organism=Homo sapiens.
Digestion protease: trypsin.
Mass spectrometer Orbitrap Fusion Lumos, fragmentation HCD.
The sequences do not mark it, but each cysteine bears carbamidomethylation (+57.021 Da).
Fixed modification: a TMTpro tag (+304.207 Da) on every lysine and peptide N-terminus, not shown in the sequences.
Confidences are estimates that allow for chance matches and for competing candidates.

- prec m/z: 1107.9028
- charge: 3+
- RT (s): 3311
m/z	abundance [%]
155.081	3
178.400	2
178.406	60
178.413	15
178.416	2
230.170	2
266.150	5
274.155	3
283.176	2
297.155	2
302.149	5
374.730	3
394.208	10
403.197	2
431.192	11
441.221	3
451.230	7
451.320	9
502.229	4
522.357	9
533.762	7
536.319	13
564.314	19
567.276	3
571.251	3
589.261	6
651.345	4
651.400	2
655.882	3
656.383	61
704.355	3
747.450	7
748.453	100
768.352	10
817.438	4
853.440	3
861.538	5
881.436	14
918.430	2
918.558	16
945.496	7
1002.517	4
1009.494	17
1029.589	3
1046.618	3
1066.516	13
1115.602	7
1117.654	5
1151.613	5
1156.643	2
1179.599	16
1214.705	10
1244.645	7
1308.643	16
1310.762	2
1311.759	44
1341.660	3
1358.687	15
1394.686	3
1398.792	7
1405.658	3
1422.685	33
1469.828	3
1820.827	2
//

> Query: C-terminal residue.
That is lysine (K).

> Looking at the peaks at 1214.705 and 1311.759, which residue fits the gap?
A residue mass of 97.053, that of proline (P), matches the observed gap of 97.054.

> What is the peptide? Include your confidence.
M(ox)DSNIQGIENPGFEASPPAQGIPEAK
Reliability: 99%

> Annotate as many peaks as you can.
- y1, 451.320
- y2, 522.357
- y3, 651.400
- y4, 748.453
- y4²⁺, 374.730
- y5, 861.538
- y6, 918.558
- y7, 1046.618
- y8, 1117.654
- y9, 1214.705
- y10, 1311.759
- y10²⁺, 656.383
- y11, 1398.792
- y12, 1469.828
- b2, 567.276
- b4, 768.352
- b5, 881.436
- b6, 1009.494
- b7, 1066.516
- b8, 1179.599
- b9, 1308.643
- b10, 1422.685
- y7-NH3, 1029.589
- b4-CH4SO, 704.355
- b5-CH4SO, 817.438
- b6-CH4SO, 945.496
- b7-CH4SO, 1002.517
- b8-CH4SO, 1115.602
- b9-CH4SO, 1244.645
- b10-CH4SO, 1358.687
- b10-NH3, 1405.658
- a5, 853.440
- a8, 1151.613
- a10, 1394.686
- PG internal, 155.081
- PPA internal, 266.150
- PAQ internal, 297.155
- PGF internal, 302.149
- PPAQ internal, 394.208
- PGFE internal, 431.192
- PPAQG internal, 451.230
- PGFEA internal, 502.229
- PPAQGI internal, 564.314
- PGFEAS internal, 589.261

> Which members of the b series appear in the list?
b2, b4, b5, b6, b7, b8, b9 and b10.